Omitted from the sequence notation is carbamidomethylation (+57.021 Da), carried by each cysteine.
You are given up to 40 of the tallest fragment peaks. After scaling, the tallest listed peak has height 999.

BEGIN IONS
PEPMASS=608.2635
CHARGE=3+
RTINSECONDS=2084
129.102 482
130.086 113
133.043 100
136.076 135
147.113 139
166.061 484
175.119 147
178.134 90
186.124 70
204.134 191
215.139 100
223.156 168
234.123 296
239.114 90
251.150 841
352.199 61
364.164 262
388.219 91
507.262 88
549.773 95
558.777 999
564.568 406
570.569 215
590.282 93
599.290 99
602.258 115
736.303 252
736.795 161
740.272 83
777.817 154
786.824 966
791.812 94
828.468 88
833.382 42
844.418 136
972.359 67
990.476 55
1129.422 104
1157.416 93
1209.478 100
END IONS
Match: LHTGERPYECSECGK (probable, 85%)
Modifications: only the fixed ones
Elemental formula: C74H115N23O27S2
Share of listed intensity explained: 54%
Bonds covered: 8 of 14
Order not shown by the fragments: G4-R6, P7-E9, C10-E12
Ions assigned: 129.10 = y1-18, 130.09 = y1-17, 133.04 = Imm-C(cam), 136.08 = Imm-Y, 147.11 = y1, 186.12 = y2-18, 204.13 = y2, 223.16 = a2, 239.11 = internal-HT, 251.15 = b2, 352.20 = b3, 364.16 = y3, 570.57 = y14^3+, 602.26 = parent-18^3+, 736.30 = y12^2+, 740.27 = y6, 777.82 = y13-18^2+, 786.82 = y13^2+, 1129.42 = y9

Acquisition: The sample is from Homo sapiens. The sample: strain: OVISE; material: cultured cells; genotype: ARID1A mutant with tet-inducible wild-type ARID1A; treatment: vehicle (DMSO); time: 96 h; medium: RPMI 1640 with 10% fetal calf serum. Enzyme used for proteolysis: trypsin. How were the ions fragmented? By HCD.